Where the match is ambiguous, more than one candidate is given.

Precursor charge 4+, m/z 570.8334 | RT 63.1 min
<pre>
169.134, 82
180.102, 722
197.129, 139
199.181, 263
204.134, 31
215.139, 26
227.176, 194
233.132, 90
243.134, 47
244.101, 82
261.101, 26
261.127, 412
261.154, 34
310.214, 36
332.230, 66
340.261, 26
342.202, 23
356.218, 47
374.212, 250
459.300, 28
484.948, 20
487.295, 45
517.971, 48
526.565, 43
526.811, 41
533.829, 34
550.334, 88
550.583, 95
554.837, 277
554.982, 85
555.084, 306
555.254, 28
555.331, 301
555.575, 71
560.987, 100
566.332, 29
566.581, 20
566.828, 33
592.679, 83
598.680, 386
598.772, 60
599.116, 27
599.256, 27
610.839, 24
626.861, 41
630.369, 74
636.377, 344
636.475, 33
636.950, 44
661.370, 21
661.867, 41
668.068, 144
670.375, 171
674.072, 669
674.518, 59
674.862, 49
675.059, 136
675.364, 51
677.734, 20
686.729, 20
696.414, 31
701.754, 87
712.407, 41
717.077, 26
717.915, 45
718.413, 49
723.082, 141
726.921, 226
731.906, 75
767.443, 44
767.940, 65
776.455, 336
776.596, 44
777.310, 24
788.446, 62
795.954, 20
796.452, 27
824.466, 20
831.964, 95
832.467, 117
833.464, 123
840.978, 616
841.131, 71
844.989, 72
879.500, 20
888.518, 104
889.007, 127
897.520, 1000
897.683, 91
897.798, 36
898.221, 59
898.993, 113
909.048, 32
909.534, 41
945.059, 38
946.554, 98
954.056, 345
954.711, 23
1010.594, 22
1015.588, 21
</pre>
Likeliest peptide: LM[Oxidation]LLLEVISGERLPRPDKGK, 98%
Formula: C101H178N28O29S; Calculated monoisotopic mass: 2279.3035 Da; Precursor mass error: +0.4 ppm; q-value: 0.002; Organism: Mus musculus; Neutral mass: 2279.304 Da; Residues whose order the peaks leave open: G10-E11, R12-D17, G19-K20
Fragment assignments: 197.129 b2-CH4SO, 199.181 int LL-CO, 204.134 y2, 215.139 int LE-CO, 227.176 int LL, 233.132 a2, 243.134 int LE, 261.127 b2, 310.214 b3-CH4SO, 332.230 y3, 340.261 int LLL, 342.202 int LEV, 356.218 y9^3+, 374.212 b3, 459.300 a4, 484.948 y13^3+, 487.295 b4, 517.971 y14^3+, 533.829 y9^2+, 554.837 prec-CH4SO^4+, 555.084 prec-CH4SO^4+ isotope, 555.331 prec-CH4SO^4+ 2nd isotope, 560.987 y15^3+, 566.332 prec-H2O^4+, 566.581 prec-NH3^4+, 566.828 prec-NH3^4+ isotope, 598.680 y16^3+, 626.861 y11^2+, 636.377 y17^3+, 661.370 y12-H2O^2+, 661.867 y12-NH3^2+, 670.375 y12^2+, 674.072 y18^3+, 717.915 y13-H2O^2+, 718.413 y13-NH3^2+, 723.082 y19^3+, 726.921 y13^2+, 767.443 y14-H2O^2+, 767.940 y14-NH3^2+, 776.455 y14^2+, 831.964 y15-H2O^2+, 832.467 y15-NH3^2+, 840.978 y15^2+, 888.518 y16-H2O^2+, 889.007 y16-NH3^2+, 897.520 y16^2+, 945.059 y17-H2O^2+, 954.056 y17^2+, 1010.594 y18^2+

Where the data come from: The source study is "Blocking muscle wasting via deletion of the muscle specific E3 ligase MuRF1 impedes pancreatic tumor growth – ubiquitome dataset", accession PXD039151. Derived from Mus musculus. Sample details: material: tibialis anterior muscle (pooled); extract: diGly (K-ε-GG) ubiquitin remnant peptide enrichment. Cleaved with trypsin. Acquisition details: instrument Orbitrap Fusion Lumos, fragmentation HCD.